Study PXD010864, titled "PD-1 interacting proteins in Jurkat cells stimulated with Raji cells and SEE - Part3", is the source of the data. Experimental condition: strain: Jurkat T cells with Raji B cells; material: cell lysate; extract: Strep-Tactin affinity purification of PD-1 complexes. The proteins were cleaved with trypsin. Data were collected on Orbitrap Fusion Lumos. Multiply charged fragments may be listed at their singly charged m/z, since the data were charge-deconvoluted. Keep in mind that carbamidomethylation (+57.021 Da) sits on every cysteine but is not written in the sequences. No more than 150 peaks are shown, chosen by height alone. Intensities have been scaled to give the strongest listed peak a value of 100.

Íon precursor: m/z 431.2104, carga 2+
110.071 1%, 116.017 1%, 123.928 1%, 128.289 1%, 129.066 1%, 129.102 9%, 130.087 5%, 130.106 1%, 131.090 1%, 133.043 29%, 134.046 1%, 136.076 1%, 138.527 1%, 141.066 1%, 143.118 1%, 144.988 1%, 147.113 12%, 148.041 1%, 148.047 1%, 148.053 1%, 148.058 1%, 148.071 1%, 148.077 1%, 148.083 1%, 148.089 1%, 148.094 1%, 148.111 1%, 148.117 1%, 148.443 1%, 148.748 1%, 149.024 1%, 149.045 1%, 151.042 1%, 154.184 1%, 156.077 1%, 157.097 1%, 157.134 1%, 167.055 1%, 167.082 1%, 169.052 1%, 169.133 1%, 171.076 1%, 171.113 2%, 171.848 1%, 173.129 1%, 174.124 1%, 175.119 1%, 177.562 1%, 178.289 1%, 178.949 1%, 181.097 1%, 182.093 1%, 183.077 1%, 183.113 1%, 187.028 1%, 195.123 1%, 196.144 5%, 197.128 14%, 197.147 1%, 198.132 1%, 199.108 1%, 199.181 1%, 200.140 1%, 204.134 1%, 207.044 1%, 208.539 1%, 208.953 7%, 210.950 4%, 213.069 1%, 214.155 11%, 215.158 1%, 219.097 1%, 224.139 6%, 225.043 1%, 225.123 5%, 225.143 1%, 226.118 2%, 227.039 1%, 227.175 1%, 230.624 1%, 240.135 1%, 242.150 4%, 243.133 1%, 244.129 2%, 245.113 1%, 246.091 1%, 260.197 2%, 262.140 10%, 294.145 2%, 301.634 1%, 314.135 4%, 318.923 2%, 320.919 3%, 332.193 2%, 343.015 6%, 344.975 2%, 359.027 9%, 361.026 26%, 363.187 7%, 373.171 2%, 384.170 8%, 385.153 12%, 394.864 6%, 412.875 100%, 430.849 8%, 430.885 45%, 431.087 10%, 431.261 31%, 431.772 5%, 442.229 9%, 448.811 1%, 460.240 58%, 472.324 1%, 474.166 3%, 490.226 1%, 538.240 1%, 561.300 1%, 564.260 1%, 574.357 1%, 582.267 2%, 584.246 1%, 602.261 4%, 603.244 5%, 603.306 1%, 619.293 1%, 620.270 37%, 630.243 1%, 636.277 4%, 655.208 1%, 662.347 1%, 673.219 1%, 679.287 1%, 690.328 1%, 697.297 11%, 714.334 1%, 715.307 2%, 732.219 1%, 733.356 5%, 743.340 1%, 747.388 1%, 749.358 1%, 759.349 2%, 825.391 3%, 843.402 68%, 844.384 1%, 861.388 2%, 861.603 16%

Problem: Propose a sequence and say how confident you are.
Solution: QLCPTDK, probability 99%

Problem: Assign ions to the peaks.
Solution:
147.113  y1
262.140  y2
363.187  y3
460.240  y4
230.624  y4 2+
620.270  y5
733.356  y6
242.150  b2
715.307  b6
129.102  y1-H2O
130.087  y1-NH3
244.129  y2-H2O
245.113  y2-NH3
442.229  y4-H2O
602.261  y5-H2O
603.244  y5-NH3
301.634  y5-H2O 2+
224.139  b2-H2O
225.123  b2-NH3
384.170  b3-H2O
385.153  b3-NH3
582.267  b5-H2O
697.297  b6-H2O
214.155  a2
314.135  int. PTD
474.166  int. CPTD
133.043  imm(C(cam))
130.106  y1-H2O 13C
131.090  y1-NH3 13C
134.046  imm(C(cam)) 13C
215.158  a2 13C
225.143  b2-H2O 13C

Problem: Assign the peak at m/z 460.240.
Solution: m/z 460.240 is identified as y4, representing the last 4 residues (PTDK), charge 1+.